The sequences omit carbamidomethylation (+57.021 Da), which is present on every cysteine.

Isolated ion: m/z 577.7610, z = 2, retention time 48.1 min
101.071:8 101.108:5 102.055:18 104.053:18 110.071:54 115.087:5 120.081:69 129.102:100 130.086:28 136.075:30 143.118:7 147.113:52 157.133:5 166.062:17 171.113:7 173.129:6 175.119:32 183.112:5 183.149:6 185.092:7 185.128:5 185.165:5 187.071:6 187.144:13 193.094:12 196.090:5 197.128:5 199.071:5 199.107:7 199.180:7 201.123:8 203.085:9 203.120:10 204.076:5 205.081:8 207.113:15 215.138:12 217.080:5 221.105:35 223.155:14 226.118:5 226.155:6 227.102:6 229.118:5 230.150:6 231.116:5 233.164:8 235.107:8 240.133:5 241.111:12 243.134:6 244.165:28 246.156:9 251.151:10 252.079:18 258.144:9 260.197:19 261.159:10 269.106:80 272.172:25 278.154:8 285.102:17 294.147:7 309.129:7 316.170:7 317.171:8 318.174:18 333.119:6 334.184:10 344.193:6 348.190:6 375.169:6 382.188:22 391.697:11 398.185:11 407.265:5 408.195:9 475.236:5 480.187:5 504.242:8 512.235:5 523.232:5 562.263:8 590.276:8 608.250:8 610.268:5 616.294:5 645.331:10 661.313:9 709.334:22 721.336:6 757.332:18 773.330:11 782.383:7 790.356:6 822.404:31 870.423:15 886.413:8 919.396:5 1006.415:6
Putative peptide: MHIFSM(ox)NMK (possible); M(ox)HIFSMNMK (unlikely); MHIFSMNM(ox)K (unlikely)
Protein: SUMO-activating enzyme subunit 2 (UBA2, Q9UBT2)
Taxon: Homo sapiens
Assignments for the first candidate: 101.108: Imm-K, 104.053: Imm-M, 110.071: Imm-H, 120.081: Imm-F, 129.102: y1-H2O+, 130.086: y1-NH3+, 147.113: y1+, 241.111: a2+, 269.106: b2+, 278.154: y2+, 348.190: internal IFS, 375.169: y3-NH3+, 382.188: b3+, 512.235: y8++, 562.263: y5-CH4SO+, 608.250: y5-H2O+, 616.294: b5+, 709.334: y6-CH4SO+, 773.330: y6+, 886.413: y7+

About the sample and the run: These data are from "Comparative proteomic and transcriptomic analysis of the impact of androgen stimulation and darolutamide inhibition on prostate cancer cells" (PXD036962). The biological source of the sample is Homo sapiens. Experimental condition: strain: VCaP; material: prostate cancer cell line. Proteolysis: trypsin. Instrument: Q Exactive Plus; fragmentation: HCD.